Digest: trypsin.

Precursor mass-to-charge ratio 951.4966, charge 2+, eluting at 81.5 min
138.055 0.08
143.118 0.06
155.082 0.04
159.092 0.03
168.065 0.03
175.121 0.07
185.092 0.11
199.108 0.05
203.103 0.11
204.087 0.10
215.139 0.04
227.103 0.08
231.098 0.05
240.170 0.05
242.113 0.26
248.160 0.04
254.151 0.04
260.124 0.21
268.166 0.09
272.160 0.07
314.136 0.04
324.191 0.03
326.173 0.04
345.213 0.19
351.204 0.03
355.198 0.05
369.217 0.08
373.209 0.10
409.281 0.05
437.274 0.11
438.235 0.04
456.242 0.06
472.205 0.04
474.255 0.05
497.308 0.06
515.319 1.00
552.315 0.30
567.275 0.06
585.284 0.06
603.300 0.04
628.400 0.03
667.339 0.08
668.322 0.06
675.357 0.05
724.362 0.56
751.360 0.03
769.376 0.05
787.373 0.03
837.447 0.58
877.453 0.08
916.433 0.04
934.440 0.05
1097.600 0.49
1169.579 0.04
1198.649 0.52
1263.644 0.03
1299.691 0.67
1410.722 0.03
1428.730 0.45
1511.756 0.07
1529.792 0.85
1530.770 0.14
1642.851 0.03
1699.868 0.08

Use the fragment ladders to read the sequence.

Precursor m/z = 951.4966, charge = 2+, neutral mass = 1900.979 Da.

y series read C-terminus first; origin at water plus a proton (19.018):
y1 175.121: +156.103 = R
y? 552.315: +377.194 = unidentified residues
y? 667.339: +115.024 = D
y? 724.362: +57.023 = G
y? 837.447: +113.085 = L/I
y? 1097.600: +260.153 = a gap that fits F + L/I (order open)
y? 1198.649: +101.049 = T
y? 1299.691: +101.042 = T
y? 1428.730: +129.039 = E
y? 1529.792: +101.062 = T
Whole peptide (MH+) minus the last y ion: 372.19 = unidentified residues

Stepping through the b ions from the N-terminus, beginning from a proton (1.007):
b2 203.103: +202.096 = a gap that fits A + M, or T + T (order open)
b3 260.124: +57.021 = G
b4 373.209: +113.085 = L/I
b5 474.255: +101.046 = T
b6 603.300: +129.045 = E

From these steps alone: [202.096 Da]GLTETT[260.153 Da]LGD[377.194 Da]R. Each L may be isoleucine.

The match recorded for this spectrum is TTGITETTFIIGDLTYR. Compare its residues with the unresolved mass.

202.096 = TT (calculated 202.095)
260.153 = FI (calculated 260.152)
377.194 = LTY (calculated 377.195)
Its calculated mass is 1900.978 Da, and the precursor gives 1900.979.

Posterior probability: 99%
Identified fragments: 175.12 y1, 185.09 b2-H2O, 203.10 b2, 215.14 internal IT, 231.10 internal TE, 242.11 b3-H2O, 254.15 internal TGI-H2O, 260.12 b3, 272.16 internal TGI, 345.21 a4, 355.20 b4-H2O, 373.21 b4, 456.24 b5-H2O, 474.26 b5, 552.32 y4, 585.28 b6-H2O, 603.30 b6, 667.34 y5, 724.36 y6, 787.37 b8-H2O, 837.45 y7, 934.44 b9-H2O, 1097.60 y9, 1198.65 y10, 1299.69 y11, 1410.72 y12-H2O, 1428.73 y12, 1511.76 y13-H2O, 1529.79 y13, 1642.85 y14, 1699.87 y15